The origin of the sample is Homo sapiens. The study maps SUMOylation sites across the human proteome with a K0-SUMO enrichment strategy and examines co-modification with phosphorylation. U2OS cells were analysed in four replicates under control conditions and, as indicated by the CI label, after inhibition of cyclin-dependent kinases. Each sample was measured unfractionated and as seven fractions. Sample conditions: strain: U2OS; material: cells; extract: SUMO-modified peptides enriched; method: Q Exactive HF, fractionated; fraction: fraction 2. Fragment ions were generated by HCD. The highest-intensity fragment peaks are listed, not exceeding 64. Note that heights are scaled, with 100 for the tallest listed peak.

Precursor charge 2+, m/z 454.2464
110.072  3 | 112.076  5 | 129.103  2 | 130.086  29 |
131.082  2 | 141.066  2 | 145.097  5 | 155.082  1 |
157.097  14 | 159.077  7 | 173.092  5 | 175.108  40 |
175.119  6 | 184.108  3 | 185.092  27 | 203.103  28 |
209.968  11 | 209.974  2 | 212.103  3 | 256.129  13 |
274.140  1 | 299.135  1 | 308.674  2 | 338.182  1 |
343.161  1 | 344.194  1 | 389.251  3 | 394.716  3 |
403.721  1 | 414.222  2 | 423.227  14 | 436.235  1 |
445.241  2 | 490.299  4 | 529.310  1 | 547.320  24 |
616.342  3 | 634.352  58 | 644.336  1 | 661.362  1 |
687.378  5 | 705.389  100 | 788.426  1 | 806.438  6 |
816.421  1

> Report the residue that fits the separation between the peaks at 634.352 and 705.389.
The peaks are 71.037 apart, matching alanine (A) with residue mass 71.037.

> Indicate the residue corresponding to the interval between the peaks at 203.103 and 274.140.
A gap of 71.037 fits alanine (A), residue mass 71.037.

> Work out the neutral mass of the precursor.
Evaluating 2 × (m/z − 1.00728) gives 906.478 Da.

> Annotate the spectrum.
131.08 AS-CO internal | 141.07 AS-H2O internal | 145.10 TA-CO internal | 155.08 TA-H2O internal | 159.08 AS internal | 173.09 TA internal | 175.11 a2 | 175.12 y1 | 185.09 b2-H2O | 203.10 b2 | 256.13 b3-H2O | 274.14 b3 | 308.67 y6-H2O^2 | 343.16 b4-H2O | 344.19 y7-H2O^2 | 389.25 y3 | 394.72 y8-H2O^2 | 403.72 y8^2 | 445.24 parent-H2O^2 | 490.30 y4 | 529.31 y5-H2O | 547.32 y5 | 616.34 y6-H2O | 634.35 y6 | 687.38 y7-H2O | 705.39 y7 | 788.43 y8-H2O | 806.44 y8

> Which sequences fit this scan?
TTASGTTLR
Conf.: secure, 99%
Competing matches: none

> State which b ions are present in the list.
b2 and b3.

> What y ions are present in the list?
y1, y3, y4, y5, y6, y7 and y8.